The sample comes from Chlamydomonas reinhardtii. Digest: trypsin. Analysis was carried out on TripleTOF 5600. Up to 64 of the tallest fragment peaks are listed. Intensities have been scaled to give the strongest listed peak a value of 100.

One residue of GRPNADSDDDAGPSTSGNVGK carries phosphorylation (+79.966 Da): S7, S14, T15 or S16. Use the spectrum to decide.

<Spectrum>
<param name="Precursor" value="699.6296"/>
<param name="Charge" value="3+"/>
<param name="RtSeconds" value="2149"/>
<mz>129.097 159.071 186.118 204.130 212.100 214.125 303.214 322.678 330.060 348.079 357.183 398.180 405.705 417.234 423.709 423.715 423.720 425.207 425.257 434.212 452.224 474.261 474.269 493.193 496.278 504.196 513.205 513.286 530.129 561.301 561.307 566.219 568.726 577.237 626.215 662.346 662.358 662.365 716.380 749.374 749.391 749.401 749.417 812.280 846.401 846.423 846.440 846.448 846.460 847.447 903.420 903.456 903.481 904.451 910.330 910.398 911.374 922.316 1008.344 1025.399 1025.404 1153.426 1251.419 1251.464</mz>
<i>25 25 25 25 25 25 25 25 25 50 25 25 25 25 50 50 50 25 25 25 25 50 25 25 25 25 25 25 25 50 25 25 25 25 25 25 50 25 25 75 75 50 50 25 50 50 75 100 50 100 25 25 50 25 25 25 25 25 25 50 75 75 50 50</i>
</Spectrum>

The site that agrees with y9^2 at 423.720, y8 at 749.374 and y9 at 846.440 is S7 and not S14. y9^2 at 423.720, y8 at 749.374 and y9 at 846.440 can be explained by S7 but not by T15. With the modification on S7 there is a fit to y9^2 at 423.720, y8 at 749.374 and y9 at 846.440; with it on S16 there is not. The site is S7, and the peptide is written GRPNADS[Phospho]DDDAGPSTSGNVGK.

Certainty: almost certain
Peak assignments: 204.130 (y2), 322.678 (y7-H2O^2), 398.180 (b8-H3PO4^2), 423.720 (y9^2), 452.224 (y10^2), 474.269 (y5), 513.205 (b10-H3PO4^2), 561.301 (y6), 577.237 (b12-H3PO4^2), 626.215 (b12^2), 662.346 (y7), 749.374 (y8), 846.440 (y9), 903.456 (y10), 904.451 (y10 13C), 1008.344 (b9), 1025.399 (b10-H3PO4), 1251.419 (b12)